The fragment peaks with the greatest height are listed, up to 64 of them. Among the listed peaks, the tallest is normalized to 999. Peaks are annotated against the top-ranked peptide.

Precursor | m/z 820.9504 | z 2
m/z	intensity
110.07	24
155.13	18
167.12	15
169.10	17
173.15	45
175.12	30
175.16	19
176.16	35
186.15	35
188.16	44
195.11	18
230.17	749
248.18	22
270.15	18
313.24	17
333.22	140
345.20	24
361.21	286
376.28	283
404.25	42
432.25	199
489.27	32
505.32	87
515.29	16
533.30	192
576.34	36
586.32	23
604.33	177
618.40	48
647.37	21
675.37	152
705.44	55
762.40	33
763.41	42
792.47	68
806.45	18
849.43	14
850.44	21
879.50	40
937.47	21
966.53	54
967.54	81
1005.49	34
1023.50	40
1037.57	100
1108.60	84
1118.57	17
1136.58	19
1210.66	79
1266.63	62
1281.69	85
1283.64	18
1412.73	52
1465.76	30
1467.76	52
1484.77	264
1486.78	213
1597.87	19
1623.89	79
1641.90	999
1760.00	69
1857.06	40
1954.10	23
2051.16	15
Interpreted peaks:
376.28	y1
505.32	y2
618.40	y3
705.44	y4
792.47	y5
879.50	y6
966.53	y7
1037.57	y8
1108.60	y9
361.21	b1
432.25	b2
533.30	b3
604.33	b4
675.37	b5
762.40	b6
849.43	b7
1023.50	b9
1136.58	b10
515.29	b3-H2O
586.32	b4-H2O
1005.49	b9-H2O
1118.57	b10-H2O
333.22	a1
404.25	a2
576.34	a4
647.37	a5
230.17	intact tag
Possible peptides:
1. (tmt)-MATAASSSSLEK(tmt) (0.99)
Elemental formula: C63[13C]8H123N15[15N]2O24S | Explained intensity: 53% | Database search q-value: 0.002 | Observed mass: 1639.886 Da

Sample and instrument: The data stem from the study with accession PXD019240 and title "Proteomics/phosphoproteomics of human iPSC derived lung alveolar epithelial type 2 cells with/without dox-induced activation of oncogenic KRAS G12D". The specimen is from Homo sapiens. The sample: strain: iPSC line with NKX2-1 GFP and SFTPC tdTomato reporters; material: iPSC-derived alveolar epithelial type 2 cells; genotype: doxycycline-inducible KRAS G12D in AAVS1; extract: whole proteome; tmt mix: doxycycline vs vehicle. Digestion protease: trypsin. The experiment used Q Exactive HF-X as its mass spectrometer. Where isotope peaks gave a fragment's charge, it was converted to its singly charged m/z.